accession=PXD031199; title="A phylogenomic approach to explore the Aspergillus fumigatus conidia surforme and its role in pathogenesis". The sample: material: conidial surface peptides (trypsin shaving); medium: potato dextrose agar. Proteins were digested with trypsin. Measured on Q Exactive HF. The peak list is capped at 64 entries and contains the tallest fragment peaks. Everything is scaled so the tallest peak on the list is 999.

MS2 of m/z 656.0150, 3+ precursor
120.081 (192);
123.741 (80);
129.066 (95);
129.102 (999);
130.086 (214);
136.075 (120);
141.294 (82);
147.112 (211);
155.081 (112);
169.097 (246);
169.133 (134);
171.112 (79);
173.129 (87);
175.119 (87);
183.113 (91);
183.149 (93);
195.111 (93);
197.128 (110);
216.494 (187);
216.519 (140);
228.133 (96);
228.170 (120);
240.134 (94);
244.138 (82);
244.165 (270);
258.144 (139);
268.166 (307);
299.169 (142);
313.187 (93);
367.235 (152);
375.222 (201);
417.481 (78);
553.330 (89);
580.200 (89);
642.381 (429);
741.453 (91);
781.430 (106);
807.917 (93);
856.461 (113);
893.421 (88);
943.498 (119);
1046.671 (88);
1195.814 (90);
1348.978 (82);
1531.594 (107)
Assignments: {"y1": 147.112, "y3": 375.222, "y6": 642.381, "y7": 741.453, "y8": 856.461, "y9": 943.498, "b2": 228.170, "b5": 553.330, "b7": 781.430, "y1-H2O": 129.102, "y1-NH3": 130.086, "y2-H2O": 258.144, "y6-NH3²⁺": 313.187, "b5-H2O²⁺": 268.166, "int. VPAV": 367.235}
Match: VKIDPPMNQSDVPAVVEK
Probability: 99%
PTMs: none | Molecular formula: C86H144N22O28S | Explained intensity: 50% | Bond coverage: 9 of 17 | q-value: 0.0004 | Residues the ladder does not order: V1-K2, I3-P5, P6-M7, N8-Q9, P13-V15, V16-E17